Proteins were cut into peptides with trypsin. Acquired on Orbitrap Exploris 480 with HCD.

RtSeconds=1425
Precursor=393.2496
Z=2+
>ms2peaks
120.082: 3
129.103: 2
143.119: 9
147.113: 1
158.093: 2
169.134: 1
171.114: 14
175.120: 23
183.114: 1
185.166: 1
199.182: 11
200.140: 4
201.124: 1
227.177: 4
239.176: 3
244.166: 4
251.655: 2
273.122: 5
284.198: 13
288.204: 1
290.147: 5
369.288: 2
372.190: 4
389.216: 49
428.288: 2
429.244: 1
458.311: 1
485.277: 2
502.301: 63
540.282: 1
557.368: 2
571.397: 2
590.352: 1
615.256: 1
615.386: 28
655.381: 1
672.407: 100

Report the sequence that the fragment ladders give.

Charge 2+ and m/z 393.2496 put the neutral mass of the precursor at 784.485 Da.

y ions in order from the C-terminus, measured from water plus a proton (19.018):
y1 175.120: +156.102 = R
y2 290.147: +115.027 = D
y3 389.216: +99.069 = V
y4 502.301: +113.085 = L/I
y5 615.386: +113.085 = L/I
y6 672.407: +57.021 = G
The last y ion falls 113.08 short of MH+, which corresponds to L/I

In the b series, reading runs from the N-terminus and begins at a proton (1.007):
b2 171.114: +170.107 = a gap consistent with A + V, or G + L/I
b3 284.198: +113.084 = L/I

For the matched peptide, LGLIVDR, the calculated mass is 784.481 Da. Telling L from I takes more than these masses.

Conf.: confident, 99%
Fragment annotation:
- 175.120: y1
- 290.147: y2
- 389.216: y3
- 502.301: y4
- 251.655: y4 2+
- 615.386: y5
- 672.407: y6
- 171.114: b2
- 284.198: b3
- 158.093: y1-NH3
- 273.122: y2-NH3
- 372.190: y3-NH3
- 485.277: y4-NH3
- 655.381: y6-NH3
- 143.119: a2
- 199.182: int LI-CO
- 227.177: int LI